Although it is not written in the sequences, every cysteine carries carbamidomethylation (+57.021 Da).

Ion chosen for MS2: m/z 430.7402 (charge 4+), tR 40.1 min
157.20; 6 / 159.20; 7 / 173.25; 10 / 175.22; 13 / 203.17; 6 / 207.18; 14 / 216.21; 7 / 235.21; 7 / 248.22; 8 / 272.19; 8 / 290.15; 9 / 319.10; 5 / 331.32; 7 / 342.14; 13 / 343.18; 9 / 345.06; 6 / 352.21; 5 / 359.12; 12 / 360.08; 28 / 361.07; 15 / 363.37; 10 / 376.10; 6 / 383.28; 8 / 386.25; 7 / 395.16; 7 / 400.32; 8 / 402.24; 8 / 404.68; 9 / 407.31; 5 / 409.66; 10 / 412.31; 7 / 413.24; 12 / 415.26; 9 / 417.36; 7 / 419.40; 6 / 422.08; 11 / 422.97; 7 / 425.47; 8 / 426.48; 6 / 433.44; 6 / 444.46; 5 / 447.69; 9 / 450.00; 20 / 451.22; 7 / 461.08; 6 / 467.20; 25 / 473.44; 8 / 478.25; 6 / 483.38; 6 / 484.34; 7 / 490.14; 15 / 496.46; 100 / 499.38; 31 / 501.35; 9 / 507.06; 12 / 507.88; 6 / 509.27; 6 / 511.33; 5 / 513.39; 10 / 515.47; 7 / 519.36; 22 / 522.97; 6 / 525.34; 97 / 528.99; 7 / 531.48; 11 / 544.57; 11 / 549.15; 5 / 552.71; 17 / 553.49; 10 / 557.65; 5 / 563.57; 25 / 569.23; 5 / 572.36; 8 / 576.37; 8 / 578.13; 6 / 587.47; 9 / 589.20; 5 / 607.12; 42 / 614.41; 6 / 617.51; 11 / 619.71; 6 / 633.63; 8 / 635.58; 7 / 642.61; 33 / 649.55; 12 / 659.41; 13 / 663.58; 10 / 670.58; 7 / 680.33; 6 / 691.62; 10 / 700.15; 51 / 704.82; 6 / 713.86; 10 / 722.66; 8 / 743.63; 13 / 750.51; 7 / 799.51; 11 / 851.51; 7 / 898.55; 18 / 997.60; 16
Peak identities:
a_2: 207.18
b_2: 235.21
y_2: 248.22
y_9++: 450.00
y_14+++: 467.20
y_10++: 499.38
y_16+++ or b_16+++: 525.34
y_11++: 563.57
y_6: 572.36
y_12++: 607.12
y_13++: 642.61
b_14++: 680.33
y_14++: 700.15
y_15++: 743.63
y_8: 799.51
y_9: 898.55
y_10: 997.60
Possible peptides:
1) FSSDASKVVARGPGLTK [99%]
Mods: none; Molecular formula: C75H126N22O24; Calculated mass: 1718.9315 Da; Explained intensity: 35%; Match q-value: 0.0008; Protein match: Filamin-C isoform X1 (FLNC, A0ABM5GLI9); Protein positions: 2639-2655; Precursor neutral mass: 1718.932 Da

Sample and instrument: This sample is of Pogona vitticeps origin. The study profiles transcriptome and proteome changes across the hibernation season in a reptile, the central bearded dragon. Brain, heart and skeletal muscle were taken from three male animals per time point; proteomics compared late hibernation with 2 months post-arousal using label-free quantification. Peptides were generated by digestion with trypsin. Data were collected on Orbitrap Fusion Lumos. Fragments were measured at unit resolution, so match them within 0.5 m/z.